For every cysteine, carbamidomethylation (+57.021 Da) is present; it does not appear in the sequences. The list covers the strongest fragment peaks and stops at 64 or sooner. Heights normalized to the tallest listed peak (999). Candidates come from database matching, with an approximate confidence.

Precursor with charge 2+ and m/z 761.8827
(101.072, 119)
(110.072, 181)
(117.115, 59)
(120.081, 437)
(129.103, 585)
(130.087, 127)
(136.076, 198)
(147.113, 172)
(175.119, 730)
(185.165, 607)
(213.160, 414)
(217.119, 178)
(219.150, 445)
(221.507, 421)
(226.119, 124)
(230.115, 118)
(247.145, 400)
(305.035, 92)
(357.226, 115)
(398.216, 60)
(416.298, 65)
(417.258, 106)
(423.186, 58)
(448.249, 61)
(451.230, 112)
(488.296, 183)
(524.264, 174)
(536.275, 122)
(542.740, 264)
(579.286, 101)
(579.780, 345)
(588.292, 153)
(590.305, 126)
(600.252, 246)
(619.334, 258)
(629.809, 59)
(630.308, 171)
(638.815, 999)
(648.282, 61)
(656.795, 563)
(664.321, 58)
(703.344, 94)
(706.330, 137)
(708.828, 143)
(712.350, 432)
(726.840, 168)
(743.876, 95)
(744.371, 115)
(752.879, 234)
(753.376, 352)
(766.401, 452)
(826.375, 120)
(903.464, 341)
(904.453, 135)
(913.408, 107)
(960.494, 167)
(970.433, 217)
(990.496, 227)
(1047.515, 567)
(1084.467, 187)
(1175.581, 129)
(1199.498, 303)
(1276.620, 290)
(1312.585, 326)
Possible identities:
1) VFTQGSHFMANKR (prob. 99%)
Mods: none | Formula: C67H103N21O18S | Explained intensity: 53% | Bonds covered: 11 of 12 | Protein: U5 small nuclear ribonucleoprotein 200 kDa helicase (SNRNP200, O75643) | Measured neutral mass: 1521.751 Da | Stretches of unproven order: N11-K12
Matched peaks:
  101.072 imm. Q
  110.072 imm. H
  120.081 imm. F
  175.119 y1
  219.150 a2
  230.115 internal TQ
  247.145 b2
  417.258 y3
  488.296 y4
  524.264 y9++
  579.286 y10-H2O++
  579.780 y10-NH3++
  588.292 y10++
  619.334 y5
  629.809 y11-H2O++
  630.308 y11-NH3++
  638.815 y11++
  703.344 y12-H2O++
  712.350 y12++
  752.879 precursor-H2O++
  753.376 precursor-NH3++
  766.401 y6
  903.464 y7
  990.496 y8
  1047.515 y9
  1175.581 y10
  1276.620 y11

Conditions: Organism(s): Homo sapiens. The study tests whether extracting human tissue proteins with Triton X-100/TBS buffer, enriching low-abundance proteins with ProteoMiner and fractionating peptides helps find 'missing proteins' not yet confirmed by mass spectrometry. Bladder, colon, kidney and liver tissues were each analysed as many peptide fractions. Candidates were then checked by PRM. Sample details: material: kidney tissue; method: LC-MS/MS, Q Exactive HF. The data were collected using HCD fragmentation.